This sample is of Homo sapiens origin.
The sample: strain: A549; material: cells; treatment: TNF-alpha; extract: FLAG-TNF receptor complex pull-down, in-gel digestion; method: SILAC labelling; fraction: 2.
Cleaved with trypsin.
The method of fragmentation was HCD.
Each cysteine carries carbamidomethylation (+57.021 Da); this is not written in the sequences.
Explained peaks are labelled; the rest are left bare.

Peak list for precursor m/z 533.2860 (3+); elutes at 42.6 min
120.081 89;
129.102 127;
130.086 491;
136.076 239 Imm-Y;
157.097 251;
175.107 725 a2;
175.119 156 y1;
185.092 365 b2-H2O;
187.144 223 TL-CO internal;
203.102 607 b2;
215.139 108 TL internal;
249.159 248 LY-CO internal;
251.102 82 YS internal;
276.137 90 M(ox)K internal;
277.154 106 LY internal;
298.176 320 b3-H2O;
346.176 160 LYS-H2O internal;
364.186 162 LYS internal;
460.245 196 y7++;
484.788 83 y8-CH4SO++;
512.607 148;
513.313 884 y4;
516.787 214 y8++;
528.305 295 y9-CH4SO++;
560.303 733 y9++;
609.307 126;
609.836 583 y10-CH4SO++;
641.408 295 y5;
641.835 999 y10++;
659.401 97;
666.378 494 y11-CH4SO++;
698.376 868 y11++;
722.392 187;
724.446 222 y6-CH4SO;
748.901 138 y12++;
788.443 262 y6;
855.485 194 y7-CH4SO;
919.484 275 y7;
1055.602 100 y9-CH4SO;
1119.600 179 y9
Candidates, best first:
* TTLYSLMM(ox)KPIQR: probable
Monoisotopic mass: 1596.8368 Da; Precursor mass error: -0.4 ppm; Species: Homo sapiens; Measured neutral mass: 1596.836 Da; Order taken from the database: P10-Q12